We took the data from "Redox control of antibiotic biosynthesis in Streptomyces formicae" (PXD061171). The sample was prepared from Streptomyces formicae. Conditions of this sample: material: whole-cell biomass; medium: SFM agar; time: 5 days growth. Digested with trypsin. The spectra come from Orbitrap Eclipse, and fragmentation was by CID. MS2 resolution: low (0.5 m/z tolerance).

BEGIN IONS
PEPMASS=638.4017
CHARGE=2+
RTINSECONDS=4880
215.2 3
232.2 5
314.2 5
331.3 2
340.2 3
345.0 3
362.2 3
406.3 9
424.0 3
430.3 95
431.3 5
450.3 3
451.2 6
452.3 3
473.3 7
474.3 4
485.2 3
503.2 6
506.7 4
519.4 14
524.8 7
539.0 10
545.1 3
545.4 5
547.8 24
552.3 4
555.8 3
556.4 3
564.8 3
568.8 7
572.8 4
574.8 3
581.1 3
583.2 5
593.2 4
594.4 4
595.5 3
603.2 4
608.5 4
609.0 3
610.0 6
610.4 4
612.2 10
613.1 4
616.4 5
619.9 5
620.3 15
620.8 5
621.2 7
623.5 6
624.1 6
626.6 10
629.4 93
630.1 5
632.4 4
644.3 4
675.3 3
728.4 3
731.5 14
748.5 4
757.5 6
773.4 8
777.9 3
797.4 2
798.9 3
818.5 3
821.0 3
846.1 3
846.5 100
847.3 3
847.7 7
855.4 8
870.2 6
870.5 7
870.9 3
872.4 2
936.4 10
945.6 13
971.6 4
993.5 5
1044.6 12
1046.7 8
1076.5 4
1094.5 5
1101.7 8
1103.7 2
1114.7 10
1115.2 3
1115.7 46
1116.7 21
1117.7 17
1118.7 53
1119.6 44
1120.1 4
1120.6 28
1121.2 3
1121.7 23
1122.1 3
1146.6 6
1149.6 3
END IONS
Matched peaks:
m/z 846.5: b5
m/z 430.3: y4
m/z 629.4: precursor-H2O^2
m/z 519.4: b2
m/z 731.5: b4
m/z 945.6: b6
m/z 1044.6: b7
m/z 406.3: b1
m/z 1101.7: b8
m/z 870.5: y8
m/z 757.5: y7
m/z 545.4: y5
m/z 232.2: y2
m/z 431.3: y4 13C
m/z 632.4: b3
m/z 215.2: y2-NH3
m/z 331.3: y3
Top hit: (tmtpro)-TLLVDVVGR
Est. probability: 99%
Could also be: n/a
Molecular formula: C51[13C]7H103N13[15N]2O16
Calculated mass: 1274.7883 Da
Intensity explained: 39%
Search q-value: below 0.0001
Protein: Phosphoribosylglycinamide formyltransferase (purN, A0A291QE76)
Residues: 225-233
Precursor neutral mass: 1274.789 Da
Residues whose order the peaks leave open: none